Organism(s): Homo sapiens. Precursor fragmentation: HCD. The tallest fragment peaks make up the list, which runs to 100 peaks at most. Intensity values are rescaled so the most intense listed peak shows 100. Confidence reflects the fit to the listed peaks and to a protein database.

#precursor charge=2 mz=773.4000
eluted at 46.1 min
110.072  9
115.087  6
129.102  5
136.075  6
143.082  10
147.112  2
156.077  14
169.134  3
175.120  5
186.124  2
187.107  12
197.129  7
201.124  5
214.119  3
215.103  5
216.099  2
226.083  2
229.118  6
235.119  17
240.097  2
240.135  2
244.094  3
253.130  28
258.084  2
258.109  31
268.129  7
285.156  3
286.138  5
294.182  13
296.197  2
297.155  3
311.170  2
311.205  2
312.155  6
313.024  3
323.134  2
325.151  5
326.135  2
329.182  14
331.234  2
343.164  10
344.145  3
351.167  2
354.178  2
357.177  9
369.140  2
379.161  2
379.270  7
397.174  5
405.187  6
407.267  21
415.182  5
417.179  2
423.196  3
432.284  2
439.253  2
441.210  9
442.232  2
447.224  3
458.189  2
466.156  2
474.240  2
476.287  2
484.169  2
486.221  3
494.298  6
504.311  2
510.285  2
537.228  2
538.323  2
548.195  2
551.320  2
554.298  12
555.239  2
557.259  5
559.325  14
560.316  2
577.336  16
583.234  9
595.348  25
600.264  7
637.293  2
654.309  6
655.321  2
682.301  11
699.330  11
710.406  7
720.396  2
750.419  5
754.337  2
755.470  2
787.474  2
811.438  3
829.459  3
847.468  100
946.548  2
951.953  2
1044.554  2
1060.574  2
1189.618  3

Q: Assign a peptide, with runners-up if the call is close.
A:
- AADVENVPPVISTPH, probability 99%

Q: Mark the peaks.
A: {"847.468": "y8", "258.109": "b3", "253.130": "y2", "595.348": "int PPVIST", "407.267": "int PPVI", "235.119": "y2-H2O", "156.077": "y1", "329.182": "a4", "294.182": "int VPP", "554.298": "y5", "187.107": "int DV-CO", "699.330": "b7", "682.301": "b7-NH3", "343.164": "int VEN", "143.082": "b2", "441.210": "y4", "583.234": "b6-NH3", "110.072": "Imm-H", "357.177": "b4", "600.264": "b6", "197.129": "int VP", "494.298": "int PPVIS", "229.118": "int VE", "115.087": "a2", "201.124": "int IS", "415.182": "int ADVE", "286.138": "int ADV", "325.151": "int VEN-H2O", "215.103": "int DV", "750.419": "y7", "244.094": "int EN", "169.134": "int VP-CO", "214.119": "int NV", "423.196": "y4-H2O", "829.459": "y8-H2O", "486.221": "b5", "344.145": "int DVE", "1189.618": "y11", "1060.574": "y10", "186.124": "int NV-CO", "354.178": "y3", "326.135": "int DVE-H2O", "216.099": "int EN-CO", "442.232": "int VENV", "240.097": "b3-H2O", "226.083": "int EN-H2O", "311.170": "int NVP", "458.189": "int DVEN"}

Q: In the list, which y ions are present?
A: y1, y2, y3, y4, y5, y7, y8, y10 and y11.

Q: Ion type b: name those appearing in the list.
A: b2, b3, b4, b5, b6 and b7.